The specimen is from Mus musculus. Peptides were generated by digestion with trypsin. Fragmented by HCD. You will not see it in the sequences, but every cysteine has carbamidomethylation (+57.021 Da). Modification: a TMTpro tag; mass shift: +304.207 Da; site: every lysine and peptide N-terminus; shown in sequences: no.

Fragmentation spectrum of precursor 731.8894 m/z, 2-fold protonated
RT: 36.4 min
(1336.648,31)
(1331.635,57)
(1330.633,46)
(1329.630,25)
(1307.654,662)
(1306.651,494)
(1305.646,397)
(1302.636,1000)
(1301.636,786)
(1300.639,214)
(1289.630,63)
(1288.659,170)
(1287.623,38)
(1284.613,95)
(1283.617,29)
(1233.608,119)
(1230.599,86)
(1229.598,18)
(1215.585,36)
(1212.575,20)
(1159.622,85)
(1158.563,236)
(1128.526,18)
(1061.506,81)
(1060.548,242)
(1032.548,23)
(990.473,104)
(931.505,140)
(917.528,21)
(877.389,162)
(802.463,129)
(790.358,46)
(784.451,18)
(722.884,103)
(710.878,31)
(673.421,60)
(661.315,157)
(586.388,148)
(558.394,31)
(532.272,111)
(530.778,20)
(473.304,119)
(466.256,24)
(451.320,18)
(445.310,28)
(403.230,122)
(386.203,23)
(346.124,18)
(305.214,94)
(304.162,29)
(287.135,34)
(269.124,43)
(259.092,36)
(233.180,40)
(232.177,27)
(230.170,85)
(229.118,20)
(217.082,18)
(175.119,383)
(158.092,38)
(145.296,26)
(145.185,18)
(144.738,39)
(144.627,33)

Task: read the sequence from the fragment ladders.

With m/z 731.8894 and charge 2+, the precursor has a neutral mass of 1461.764 Da.

y series | from C-terminus | start H2O + H+ (19.018):
y1 175.119: +156.101 = R
y2 304.162: +129.043 = E
y3 403.230: +99.068 = V
y4 532.272: +129.042 = E
y5 661.315: +129.043 = E
y6 790.358: +129.043 = E
y7 877.389: +87.031 = S
y8 990.473: +113.084 = L/I
y9 1061.506: +71.033 = A
Last y ion to MH+: 401.27 = P with the terminal +304.21

b-ion ladder, read starting at the N-terminus, from a single proton (1.007):
b2 473.304: +472.297 = a gap that fits A + P, after taking off the terminal +304.21 (order open)
b3 586.388: +113.084 = L/I
b4 673.421: +87.033 = S
b5 802.463: +129.042 = E
b6 931.505: +129.042 = E
b7 1060.548: +129.043 = E
b8 1159.622: +99.074 = V
b9 1288.659: +129.037 = E
Remainder from the last b ion to MH+ minus water: 156.10 = R

The peptide in the match is PALSEEEVER, at 1461.764 Da by calculation. These steps cannot tell L from I.

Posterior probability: 0.99
Fragment matches: [(158.092, "y1-NH3"), (175.119, "y1"), (287.135, "y2-NH3"), (304.162, "y2"), (305.214, "intact tag"), (346.124, "SEE internal"), (386.203, "y3-NH3"), (403.230, "y3"), (445.310, "a2"), (473.304, "b2"), (532.272, "y4"), (558.394, "a3"), (586.388, "b3"), (661.315, "y5"), (673.421, "b4"), (722.884, "p-H2O 2+"), (784.451, "b5-H2O"), (790.358, "y6"), (802.463, "b5"), (877.389, "y7"), (931.505, "b6"), (990.473, "y8"), (1032.548, "a7"), (1060.548, "b7"), (1061.506, "y9"), (1159.622, "b8"), (1288.659, "b9")]